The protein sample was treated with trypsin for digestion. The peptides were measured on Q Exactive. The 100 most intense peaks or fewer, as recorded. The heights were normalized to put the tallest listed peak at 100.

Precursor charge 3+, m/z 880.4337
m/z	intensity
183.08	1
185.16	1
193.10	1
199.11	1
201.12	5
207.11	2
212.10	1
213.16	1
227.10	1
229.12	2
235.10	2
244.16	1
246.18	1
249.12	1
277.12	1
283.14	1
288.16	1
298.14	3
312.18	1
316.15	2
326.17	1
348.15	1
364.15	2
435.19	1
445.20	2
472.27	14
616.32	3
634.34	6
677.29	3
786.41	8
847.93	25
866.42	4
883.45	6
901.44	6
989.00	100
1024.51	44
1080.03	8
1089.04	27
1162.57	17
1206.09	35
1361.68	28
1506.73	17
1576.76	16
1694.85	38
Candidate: DISFEAPNAPHVFQK(+57.02)DWQPEVK
Confidence: 0.70
Also possible: none close
Neutral mass: 2638.279 Da
Labelled peaks:
989.00 y16 2+
1024.51 y17 2+
1694.85 y13
1206.09 y20 2+
1361.68 y10
1089.04 y18 2+
847.93 y13 2+
1162.57 y19 2+
472.27 y4
1080.03 y18-H2O 2+
786.41 y6
883.45 y14 2+
901.44 y7
201.12 a2
616.32 int(PNAPHV)
298.14 b3-H2O
229.12 b2
316.15 b3
364.15 int(SFE)
235.10 int(SF)
207.11 int(SF-CO)
445.20 b4-H2O
283.14 int(APN)
246.18 y2
326.17 int(PEV)
277.12 int(FE)
227.10 int(PE)
212.10 int(PN)
348.15 int(FEA)
249.12 int(FE-CO)
288.16 a3
199.11 int(PE-CO)